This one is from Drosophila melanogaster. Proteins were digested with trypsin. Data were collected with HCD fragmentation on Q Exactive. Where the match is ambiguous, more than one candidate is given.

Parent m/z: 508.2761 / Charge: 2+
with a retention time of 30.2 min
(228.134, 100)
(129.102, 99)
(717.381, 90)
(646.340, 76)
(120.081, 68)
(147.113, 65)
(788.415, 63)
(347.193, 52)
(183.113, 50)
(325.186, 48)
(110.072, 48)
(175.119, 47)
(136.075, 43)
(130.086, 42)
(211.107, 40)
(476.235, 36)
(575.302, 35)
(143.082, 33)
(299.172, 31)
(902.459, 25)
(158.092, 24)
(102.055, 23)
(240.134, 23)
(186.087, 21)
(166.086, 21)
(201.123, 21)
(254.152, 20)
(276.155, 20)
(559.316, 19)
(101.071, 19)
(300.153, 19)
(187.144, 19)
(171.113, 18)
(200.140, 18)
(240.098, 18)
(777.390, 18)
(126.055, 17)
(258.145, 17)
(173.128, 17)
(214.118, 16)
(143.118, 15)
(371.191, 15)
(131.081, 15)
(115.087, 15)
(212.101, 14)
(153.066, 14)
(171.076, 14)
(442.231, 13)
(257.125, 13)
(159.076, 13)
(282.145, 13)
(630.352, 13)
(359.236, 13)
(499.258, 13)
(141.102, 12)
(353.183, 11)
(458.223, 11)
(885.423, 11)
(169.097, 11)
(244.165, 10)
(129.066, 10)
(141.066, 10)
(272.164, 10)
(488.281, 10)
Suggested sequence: LNAAAVEAEK - very high
Mods: none; Elemental formula: C43H74N12O16; Theoretical neutral mass: 1014.5346 Da; Backbone bonds with an ion: 9 of 9; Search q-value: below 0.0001; Protein match: Lysine-specific demethylase 5 (Kdm5, Q9VMJ7)
Identified fragments: 102.055 -> imm E, 115.087 -> AA-CO internal, 129.102 -> y1-H2O, 130.086 -> y1-NH3, 143.082 -> AA internal, 143.118 -> AV-CO internal, 147.113 -> y1, 158.092 -> NA-CO internal, 171.113 -> AV internal, 186.087 -> NA internal, 200.140 -> a2, 211.107 -> b2-NH3, 214.118 -> AAA internal, 228.134 -> b2, 257.125 -> NAA internal, 258.145 -> y2-H2O, 276.155 -> y2, 282.145 -> b3-NH3, 299.172 -> b3, 300.153 -> AVE internal, 347.193 -> y3, 353.183 -> b4-NH3, 371.191 -> AAVE internal, 458.223 -> y4-H2O, 476.235 -> y4, 575.302 -> y5, 646.340 -> y6, 717.381 -> y7, 788.415 -> y8, 885.423 -> y9-NH3, 902.459 -> y9